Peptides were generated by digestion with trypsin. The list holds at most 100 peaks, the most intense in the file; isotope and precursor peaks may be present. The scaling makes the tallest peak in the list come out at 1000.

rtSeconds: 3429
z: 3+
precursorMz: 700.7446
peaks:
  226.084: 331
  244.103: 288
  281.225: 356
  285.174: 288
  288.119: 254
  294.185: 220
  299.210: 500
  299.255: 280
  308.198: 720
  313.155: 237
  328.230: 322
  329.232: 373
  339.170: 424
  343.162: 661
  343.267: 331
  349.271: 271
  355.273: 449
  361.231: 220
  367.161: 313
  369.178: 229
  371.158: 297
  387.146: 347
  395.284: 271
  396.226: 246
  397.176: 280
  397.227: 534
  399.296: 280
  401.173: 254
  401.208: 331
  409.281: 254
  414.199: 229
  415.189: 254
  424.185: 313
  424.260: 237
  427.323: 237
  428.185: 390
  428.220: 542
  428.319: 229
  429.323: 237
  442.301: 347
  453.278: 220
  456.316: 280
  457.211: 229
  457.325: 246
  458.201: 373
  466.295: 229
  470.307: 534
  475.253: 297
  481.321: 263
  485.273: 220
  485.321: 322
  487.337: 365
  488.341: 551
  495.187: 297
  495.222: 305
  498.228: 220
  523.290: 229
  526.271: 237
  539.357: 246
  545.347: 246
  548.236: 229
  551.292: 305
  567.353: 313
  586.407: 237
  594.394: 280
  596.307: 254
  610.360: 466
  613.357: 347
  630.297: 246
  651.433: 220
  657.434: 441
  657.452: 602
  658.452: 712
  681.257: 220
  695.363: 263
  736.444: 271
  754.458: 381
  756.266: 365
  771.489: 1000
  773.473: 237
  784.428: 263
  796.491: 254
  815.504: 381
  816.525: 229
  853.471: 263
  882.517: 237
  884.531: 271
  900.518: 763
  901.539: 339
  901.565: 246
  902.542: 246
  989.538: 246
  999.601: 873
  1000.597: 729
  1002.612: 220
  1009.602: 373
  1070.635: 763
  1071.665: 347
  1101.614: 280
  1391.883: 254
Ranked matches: {"KTLLVTTGSEAVENAVKIAR": "good"}
Calculated mass: 2099.1950 Da
Intensity explained: 28%
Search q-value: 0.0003
Precursor neutral mass: 2099.212 Da
Ion assignments: 288.12 (int. SEA); 299.21 (int. AVK); 343.16 (int. VEN); 414.20 (int. AVEN); 456.32 (b4); 470.31 (y4-17); 487.34 (y4); 586.41 (y5); 657.43 (y6); 754.46 (y7-17); 771.49 (y7); 796.49 (b8-18); 882.52 (y8-18); 900.52 (y8); 901.54 (b9); 902.54 (b9 iso1); 999.60 (y9); 1000.60 (y9 iso1); 1070.64 (y10); 1101.61 (b11)